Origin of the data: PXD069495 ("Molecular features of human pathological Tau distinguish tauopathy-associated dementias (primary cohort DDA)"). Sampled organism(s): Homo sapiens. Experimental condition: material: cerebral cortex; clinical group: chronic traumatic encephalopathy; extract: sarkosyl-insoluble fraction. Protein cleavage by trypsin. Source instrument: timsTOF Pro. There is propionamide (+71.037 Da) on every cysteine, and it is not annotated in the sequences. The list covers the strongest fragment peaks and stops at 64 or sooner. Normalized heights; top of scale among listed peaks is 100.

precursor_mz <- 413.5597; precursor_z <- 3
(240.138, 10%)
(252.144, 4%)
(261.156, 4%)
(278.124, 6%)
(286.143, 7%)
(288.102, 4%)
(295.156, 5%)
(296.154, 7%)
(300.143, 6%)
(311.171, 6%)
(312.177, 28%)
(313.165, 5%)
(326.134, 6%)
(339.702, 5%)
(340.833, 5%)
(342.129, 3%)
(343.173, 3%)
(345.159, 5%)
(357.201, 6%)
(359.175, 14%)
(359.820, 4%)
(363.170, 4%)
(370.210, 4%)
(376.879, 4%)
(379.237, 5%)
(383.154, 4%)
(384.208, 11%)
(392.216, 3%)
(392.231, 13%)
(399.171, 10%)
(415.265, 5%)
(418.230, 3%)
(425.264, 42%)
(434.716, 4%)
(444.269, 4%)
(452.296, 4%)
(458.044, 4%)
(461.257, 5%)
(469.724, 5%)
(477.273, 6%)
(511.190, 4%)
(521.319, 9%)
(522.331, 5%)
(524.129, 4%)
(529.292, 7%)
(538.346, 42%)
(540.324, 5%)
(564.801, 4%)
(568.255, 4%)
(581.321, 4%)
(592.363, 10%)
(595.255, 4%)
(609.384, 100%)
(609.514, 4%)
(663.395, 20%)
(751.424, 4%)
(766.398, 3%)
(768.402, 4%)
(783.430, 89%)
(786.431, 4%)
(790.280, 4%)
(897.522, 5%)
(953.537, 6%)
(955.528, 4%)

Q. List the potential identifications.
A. DGLGLCALIHR
Assignment confidence: 99%

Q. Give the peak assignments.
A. y5 = 609.384, y6 = 783.430, y3 = 425.264, y4 = 538.346, y2 = 312.177, int. LCA = 359.175, y5-NH3 = 592.363, y4-NH3 = 521.319, b3 = 286.143, y8^2+ = 477.273, y8 = 953.537, int. GLC = 345.159, y2-NH3 = 295.156, y6-NH3 = 766.398, y6^2+ = 392.216

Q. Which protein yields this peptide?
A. Alpha-actinin-2 (ACTN2, P35609), residues 182 to 192.

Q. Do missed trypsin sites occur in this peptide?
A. None present.

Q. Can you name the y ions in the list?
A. y2, y3, y4, y5, y6 and y8.

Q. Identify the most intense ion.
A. That peak, m/z 609.384, is y5: the last 5 residues (ALIHR), charge 1+.